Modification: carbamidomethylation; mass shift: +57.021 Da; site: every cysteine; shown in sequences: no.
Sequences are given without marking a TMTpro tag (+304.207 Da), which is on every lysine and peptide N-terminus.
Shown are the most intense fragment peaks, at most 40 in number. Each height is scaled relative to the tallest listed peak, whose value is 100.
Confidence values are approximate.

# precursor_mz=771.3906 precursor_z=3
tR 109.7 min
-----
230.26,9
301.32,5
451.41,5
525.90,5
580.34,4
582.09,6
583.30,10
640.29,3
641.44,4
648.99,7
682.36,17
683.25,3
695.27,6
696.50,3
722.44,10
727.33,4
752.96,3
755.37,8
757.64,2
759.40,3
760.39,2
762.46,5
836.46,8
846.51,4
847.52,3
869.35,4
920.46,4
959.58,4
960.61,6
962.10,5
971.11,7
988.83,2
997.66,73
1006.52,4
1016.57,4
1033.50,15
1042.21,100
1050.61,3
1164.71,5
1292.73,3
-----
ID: AYTSPLIDMFNNPATAAPN
Confidence in the match: probable
Close rivals: none
Elemental formula: C97[13C]7H159N23[15N]2O32S; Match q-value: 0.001; Species: Homo sapiens; Cleavage: one end was not made by the enzyme; Order not shown by the fragments: A1-S4, P5-I7, P13-T15, P18-N19
Peak annotations:
y2 230.26
y3 301.32
b8++ 583.30
y7 641.44
b9++ 648.99
b10++ 722.44
b4 727.33
y8 755.37
b12++ 836.46
y9 869.35
b15-H2O++ 962.10
b15++ 971.11
b16-H2O++ 997.66
b16++ 1006.52
y10 1016.57
b17++ 1042.21
b7 1050.61

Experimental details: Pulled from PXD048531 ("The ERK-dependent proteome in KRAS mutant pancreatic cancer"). Taxon: Homo sapiens. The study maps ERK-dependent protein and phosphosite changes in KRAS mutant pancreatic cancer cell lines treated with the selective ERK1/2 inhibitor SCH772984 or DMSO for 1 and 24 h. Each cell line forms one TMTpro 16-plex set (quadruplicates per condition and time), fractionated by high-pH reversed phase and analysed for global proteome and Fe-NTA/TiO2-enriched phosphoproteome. Urea lysis, reduction/alkylation, LysC/trypsin digestion, TMTpro 16-plex labelling, high-pH RP fractionation (24 proteome fractions; Fe-NTA then TiO2 phosphoenrichment), nanoLC C18 120 min on Orbitrap Fusion Lumos, SPS-MS3 for proteome, HCD MS2 for phosphoproteome. Conditions of this sample: material: cultured cells; health: pancreatic ductal adenocarcinoma (KRAS mutant); extract: total peptides (global proteome); multiplexed conditions: SCH772984 1 uM vs vehicle (DMSO), 1 h and 24 h; fraction: 16. The peptides come from proteins digested with trypsin. Acquisition: CID on Orbitrap Fusion Lumos. Fragment tolerance: 0.5 m/z.